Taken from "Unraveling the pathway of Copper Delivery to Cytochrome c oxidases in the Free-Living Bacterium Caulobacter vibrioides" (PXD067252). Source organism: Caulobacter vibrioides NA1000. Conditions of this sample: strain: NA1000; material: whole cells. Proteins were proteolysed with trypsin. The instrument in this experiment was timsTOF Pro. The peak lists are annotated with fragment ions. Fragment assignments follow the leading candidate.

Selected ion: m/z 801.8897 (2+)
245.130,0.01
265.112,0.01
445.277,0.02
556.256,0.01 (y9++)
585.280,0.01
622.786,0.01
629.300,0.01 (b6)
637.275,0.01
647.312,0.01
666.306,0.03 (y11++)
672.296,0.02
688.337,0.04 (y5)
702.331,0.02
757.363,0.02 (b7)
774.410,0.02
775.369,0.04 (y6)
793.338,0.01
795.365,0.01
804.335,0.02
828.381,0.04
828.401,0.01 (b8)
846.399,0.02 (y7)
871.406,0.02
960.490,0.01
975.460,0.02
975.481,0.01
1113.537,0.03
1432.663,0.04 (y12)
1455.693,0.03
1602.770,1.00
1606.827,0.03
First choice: GLTYGHQASPETWR
Assignment confidence: fairly high, 90%
Molecular formula: C71H103N21O22; Calculated monoisotopic mass: 1601.7587 Da; Matched intensity: 13%; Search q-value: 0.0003; Source protein: LysR-family transcriptional regulator (CCNA_01541, A0A0H3C8B0); Protein's organism: Caulobacter vibrioides; Precursor neutral mass: 1601.765 Da